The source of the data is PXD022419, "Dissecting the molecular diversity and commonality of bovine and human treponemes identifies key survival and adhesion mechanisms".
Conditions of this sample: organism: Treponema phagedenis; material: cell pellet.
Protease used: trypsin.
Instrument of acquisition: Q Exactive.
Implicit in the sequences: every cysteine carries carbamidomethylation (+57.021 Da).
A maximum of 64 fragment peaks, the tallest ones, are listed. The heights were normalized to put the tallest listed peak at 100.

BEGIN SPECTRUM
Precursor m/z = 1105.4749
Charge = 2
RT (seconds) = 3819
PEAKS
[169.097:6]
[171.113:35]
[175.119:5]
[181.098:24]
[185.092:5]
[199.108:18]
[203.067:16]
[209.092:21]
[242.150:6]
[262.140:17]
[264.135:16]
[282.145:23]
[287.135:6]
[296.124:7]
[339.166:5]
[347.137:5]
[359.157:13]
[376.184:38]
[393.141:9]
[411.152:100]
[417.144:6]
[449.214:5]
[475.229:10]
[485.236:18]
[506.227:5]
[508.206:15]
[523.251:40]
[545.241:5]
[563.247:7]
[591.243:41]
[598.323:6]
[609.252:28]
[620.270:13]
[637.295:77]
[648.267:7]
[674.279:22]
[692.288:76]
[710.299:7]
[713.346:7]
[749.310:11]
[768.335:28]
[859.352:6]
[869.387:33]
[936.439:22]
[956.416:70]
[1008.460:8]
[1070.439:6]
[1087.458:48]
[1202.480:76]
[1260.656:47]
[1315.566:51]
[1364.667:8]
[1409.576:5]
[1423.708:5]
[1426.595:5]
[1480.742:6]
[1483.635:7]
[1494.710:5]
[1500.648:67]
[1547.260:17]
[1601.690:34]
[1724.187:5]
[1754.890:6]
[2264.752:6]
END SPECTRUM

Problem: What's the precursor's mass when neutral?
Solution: With 1.00728 as the proton mass, (m/z − 1.00728) × 2 = 2208.935 Da.

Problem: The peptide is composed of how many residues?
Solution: 20 residues in total.

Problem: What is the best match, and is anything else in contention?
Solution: {"(pyro)-QPSDPTTGQIDMSTMNFNDK": "very high, 99%"}

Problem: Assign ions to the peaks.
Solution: 262.140 [y2], 376.184 [y3], 523.251 [y4], 637.295 [y5], 768.335 [y6], 869.387 [y7], 956.416 [y8], 1087.458 [y9], 1202.480 [y10], 1315.566 [y11], 1500.648 [y13], 1601.690 [y14], 209.092 [b2], 296.124 [b3], 411.152 [b4], 508.206 [b5], 609.252 [b6], 710.299 [b7], 1008.460 [b10], 359.157 [y3-NH3], 506.227 [y4-NH3], 620.270 [y5-NH3], 1070.439 [y9-NH3], 1426.595 [y12-NH3], 393.141 [b4-H2O], 591.243 [b6-H2O], 692.288 [b7-H2O], 749.310 [b8-H2O], 181.098 [a2], 171.113 [int PT-CO], 185.092 [int PS], 199.108 [int PT], 203.067 [int SD], 242.150 [int QI], 287.135 [int TGQ], 347.137 [int TMN], 485.236 [int PTTGQ], 598.323 [int PTTGQI]

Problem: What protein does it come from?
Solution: Glucose/galactose-binding lipoprotein (mglB, A0A0B7GVQ8, Treponema phagedenis), residues 43 to 62 (other genes whose proteins hold it: 1).